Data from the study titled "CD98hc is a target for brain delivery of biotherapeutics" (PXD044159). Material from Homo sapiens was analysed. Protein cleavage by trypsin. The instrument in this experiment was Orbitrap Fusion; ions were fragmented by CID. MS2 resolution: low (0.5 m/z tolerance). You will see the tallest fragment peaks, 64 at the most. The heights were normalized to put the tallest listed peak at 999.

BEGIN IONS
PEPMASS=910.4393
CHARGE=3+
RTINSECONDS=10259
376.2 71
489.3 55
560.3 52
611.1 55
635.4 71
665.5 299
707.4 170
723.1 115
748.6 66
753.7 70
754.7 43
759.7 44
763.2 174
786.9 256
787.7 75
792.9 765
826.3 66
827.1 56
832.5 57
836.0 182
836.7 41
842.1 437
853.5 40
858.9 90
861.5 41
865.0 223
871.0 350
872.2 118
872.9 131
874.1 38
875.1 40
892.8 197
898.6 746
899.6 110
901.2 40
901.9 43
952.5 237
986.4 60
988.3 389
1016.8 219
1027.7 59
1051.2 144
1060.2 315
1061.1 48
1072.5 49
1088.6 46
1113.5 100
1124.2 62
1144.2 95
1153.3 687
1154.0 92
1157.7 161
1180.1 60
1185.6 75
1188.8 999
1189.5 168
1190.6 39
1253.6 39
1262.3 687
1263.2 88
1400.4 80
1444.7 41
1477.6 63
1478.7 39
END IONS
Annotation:
560.3: b7++
611.1: y5+
665.5: b9++
723.1: b10++
786.9: b11++
826.3: y8+
853.5: b5+
872.9: b13++
952.5: b14++
986.4: y9+
988.3: b15++
1016.8: b16++
1051.2: b17-H2O++
1060.2: b17++
1144.2: b18-H2O++
1153.3: b18++
1157.7: y21++
1188.8: b19++
1262.3: b20++
1400.4: y13+
1444.7: b10+
Potential peptides: {"(tmt)-WPNLIHEPLDQGNC(cam)AGSWAFST": 0.99}
Theoretical neutral mass: 2728.2907 Da
Mass error: +2.0 ppm
Backbone bonds with an ion: 14 of 21
Measured neutral mass: 2728.296 Da
Cleavage: one end was not made by the enzyme